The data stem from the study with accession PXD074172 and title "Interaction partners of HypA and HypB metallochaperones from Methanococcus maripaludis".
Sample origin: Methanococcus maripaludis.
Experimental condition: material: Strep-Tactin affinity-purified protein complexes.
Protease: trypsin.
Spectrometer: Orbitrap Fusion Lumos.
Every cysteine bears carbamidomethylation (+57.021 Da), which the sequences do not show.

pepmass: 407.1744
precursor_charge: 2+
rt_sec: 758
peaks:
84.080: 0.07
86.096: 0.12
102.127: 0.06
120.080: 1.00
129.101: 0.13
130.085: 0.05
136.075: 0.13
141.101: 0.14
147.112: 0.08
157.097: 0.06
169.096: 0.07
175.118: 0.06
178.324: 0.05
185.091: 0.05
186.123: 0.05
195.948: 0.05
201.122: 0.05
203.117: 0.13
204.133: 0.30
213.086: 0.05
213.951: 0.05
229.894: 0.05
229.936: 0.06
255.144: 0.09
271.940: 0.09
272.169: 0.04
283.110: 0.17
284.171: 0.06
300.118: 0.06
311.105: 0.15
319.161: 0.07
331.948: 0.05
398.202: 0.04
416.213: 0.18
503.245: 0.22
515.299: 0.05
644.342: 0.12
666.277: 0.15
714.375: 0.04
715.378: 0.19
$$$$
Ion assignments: immonium K-NH3 at 84.08; immonium F at 120.08; y1-H2O at 129.10; y1-NH3 at 130.09; y1 at 147.11; int. SP-CO at 157.10; int. SP at 185.09; y2-H2O at 186.12; y2 at 204.13; int. PD at 213.09; a2 at 283.11; int. SPD at 300.12; b2 at 311.11; y3 at 319.16; y4-H2O at 398.20; y4 at 416.21; y5 at 503.25; y6 at 666.28
Proposed peptides:
1. FM(diox)SPDGK: 90%
Theoretical neutral mass: 812.3375 Da
Intensity explained: 62%
Bonds covered: 6 of 6
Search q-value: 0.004
Measured neutral mass: 812.334 Da